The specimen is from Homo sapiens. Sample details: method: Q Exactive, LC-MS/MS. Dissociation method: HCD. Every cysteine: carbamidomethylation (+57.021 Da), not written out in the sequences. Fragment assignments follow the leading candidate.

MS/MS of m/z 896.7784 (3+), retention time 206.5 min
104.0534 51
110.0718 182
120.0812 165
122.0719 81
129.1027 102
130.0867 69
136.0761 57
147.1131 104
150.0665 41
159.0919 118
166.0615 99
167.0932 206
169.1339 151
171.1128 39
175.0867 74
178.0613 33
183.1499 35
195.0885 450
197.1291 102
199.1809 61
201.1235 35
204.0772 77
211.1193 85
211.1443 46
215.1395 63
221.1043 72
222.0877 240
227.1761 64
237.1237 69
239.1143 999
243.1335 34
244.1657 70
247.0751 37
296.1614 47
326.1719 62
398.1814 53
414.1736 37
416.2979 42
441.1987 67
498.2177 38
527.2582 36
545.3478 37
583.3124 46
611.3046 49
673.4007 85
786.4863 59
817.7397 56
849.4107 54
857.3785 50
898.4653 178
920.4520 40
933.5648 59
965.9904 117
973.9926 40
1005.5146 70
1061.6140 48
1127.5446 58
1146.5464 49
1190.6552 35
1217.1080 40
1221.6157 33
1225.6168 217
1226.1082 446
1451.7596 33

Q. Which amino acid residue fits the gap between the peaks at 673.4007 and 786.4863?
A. The spacing comes out at 113.0856. That corresponds to leucine or isoleucine (L/I), residue mass 113.0841.

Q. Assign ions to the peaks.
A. 147.1131 = y1 | 416.2979 = y3 | 545.3478 = y4 | 673.4007 = y5 | 786.4863 = y6 | 933.5648 = y7 | 1061.6140 = y8 | 1190.6552 = y9 | 1451.7596 = y11 | 920.4520 = y15++ | 1005.5146 = y17++ | 1127.5446 = y19++ | 1225.6168 = y21++ | 239.1143 = b2 | 849.4107 = b8 | 129.1027 = y1-H2O | 130.0867 = y1-NH3 | 1217.1080 = y21-NH3++ | 221.1043 = b2-H2O | 211.1193 = a2 | 169.1339 = int(PV-CO) | 171.1128 = int(GI) | 197.1291 = int(PV) | 247.0751 = int(MD) | 326.1719 = int(PVE) | 441.1987 = int(PVED) | 498.2177 = int(PVEDG) | 611.3046 = int(PVEDGI) | 104.0534 = imm. M | 110.0718 = imm. H | 120.0812 = imm. F | 1226.1082 = y21++ iso1

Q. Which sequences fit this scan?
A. THPVEDGIMDAANFEQFLQERIK [0.99]